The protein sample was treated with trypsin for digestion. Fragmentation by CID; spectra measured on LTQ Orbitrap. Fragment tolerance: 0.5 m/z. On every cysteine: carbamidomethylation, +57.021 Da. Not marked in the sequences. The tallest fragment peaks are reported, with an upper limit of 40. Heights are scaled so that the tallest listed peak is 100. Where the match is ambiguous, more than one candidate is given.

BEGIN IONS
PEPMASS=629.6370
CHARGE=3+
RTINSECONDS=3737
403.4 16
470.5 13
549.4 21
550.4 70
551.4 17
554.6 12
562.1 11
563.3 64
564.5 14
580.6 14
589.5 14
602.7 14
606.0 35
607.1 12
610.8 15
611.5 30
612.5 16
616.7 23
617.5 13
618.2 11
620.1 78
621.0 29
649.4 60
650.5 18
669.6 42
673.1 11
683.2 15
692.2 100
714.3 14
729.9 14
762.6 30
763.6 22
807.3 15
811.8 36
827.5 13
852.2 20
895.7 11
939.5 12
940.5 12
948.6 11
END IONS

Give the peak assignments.
y3 403.4, b10++ 470.5, y4 550.4, y4 isotope 551.4, b11-H2O++ 554.6, b11++ 563.3, b12++ 620.1, y5 649.4, y5 isotope 650.5, b13++ 669.6, y6 762.6, y15++ 852.2, y16++ 895.7, b10 939.5, y7 948.6

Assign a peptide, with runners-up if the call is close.
PSGASHGESEWLVFEVR
P(correct): 99%